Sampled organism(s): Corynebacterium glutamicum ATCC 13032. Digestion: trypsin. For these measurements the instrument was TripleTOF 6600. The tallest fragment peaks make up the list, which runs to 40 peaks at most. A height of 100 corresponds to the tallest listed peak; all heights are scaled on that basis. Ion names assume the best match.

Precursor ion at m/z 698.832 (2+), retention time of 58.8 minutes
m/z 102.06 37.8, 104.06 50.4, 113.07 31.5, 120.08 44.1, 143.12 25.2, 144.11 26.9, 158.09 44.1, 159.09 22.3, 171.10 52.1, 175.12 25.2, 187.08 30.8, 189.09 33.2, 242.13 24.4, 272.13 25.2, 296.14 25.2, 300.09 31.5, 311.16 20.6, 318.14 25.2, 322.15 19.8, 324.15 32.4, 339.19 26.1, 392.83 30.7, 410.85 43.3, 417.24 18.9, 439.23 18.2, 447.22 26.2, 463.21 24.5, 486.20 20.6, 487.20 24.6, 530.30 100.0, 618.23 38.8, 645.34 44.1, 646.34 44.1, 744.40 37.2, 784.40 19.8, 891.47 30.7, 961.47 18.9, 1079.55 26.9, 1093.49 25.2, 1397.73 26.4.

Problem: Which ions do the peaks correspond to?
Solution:
| m/z | ion |
|---|---|
| 175.12 | y1 |
| 530.30 | y4 |
| 645.34 | y5 |
| 744.40 | y6 |
| 891.47 | y7 |
| 1079.55 | y9 |
| 158.09 | y1-NH3 |
| 272.13 | y2-NH3 |
| 961.47 | y8-NH3 |
| 104.06 | Imm-M |
| 120.08 | Imm-F |

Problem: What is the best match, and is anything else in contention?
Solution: EGMTSFVDLQNR (0.99)

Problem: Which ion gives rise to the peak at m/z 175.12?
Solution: At m/z 175.12 the ion is y1, which denotes the last residue (R), charge 1+.

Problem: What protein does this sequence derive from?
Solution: Isocitrate lyase (aceA, P42449), residues 370 to 381.

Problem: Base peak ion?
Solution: The annotation at m/z 530.30 is y4, which stands for the last 4 residues (LQNR), charge 1+.

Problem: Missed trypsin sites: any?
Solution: No site was missed.